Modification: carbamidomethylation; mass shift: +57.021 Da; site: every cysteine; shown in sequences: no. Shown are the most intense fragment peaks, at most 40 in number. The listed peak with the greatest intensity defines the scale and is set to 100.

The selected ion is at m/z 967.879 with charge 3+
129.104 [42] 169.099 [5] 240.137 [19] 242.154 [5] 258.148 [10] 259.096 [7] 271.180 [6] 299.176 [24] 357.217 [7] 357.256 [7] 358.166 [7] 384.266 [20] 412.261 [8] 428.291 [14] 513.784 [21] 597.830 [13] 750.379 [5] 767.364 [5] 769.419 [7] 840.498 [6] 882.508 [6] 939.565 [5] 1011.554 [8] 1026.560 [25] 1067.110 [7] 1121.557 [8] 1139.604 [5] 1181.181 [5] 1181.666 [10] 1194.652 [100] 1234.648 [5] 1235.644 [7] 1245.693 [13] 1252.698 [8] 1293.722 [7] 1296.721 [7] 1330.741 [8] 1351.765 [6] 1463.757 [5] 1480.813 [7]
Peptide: AGIGIEDILEQIVEKVPAPTGDLDAPLK [99%]
Chemical formula: C130H217N31O43 | Calculated mass: 2900.5747 Da | Explained intensity: 85% | Cleavages seen: 15 of 27 | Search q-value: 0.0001 | Source protein: Elongation factor 4 (lepA, A0A2R7ZZX2)
Explained peaks: 129.104 y1-H2O | 169.099 int(PA) | 240.137 int(EK-H2O) | 242.154 b3 | 258.148 int(EK) | 271.180 a4 | 299.176 b4 | 357.217 int(VEK) | 357.256 y3 | 358.166 int(IED) | 384.266 a5 | 412.261 b5 | 428.291 y4 | 513.784 y10++ | 597.830 y12++ | 769.419 b8 | 882.508 b9 | 1011.554 b10 | 1026.560 y10 | 1067.110 y20++ | 1139.604 b11 | 1194.652 y12 | 1245.693 y23++ | 1252.698 b12 | 1293.722 y13 | 1330.741 y25++ | 1351.765 b13 | 1480.813 b14

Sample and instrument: Sample conditions: material: bacterial cells; medium: meat simulation medium; time: exponential growth phase. Cleaved with trypsin. The instrument in this experiment was Q Exactive HF-X; ions were fragmented by HCD.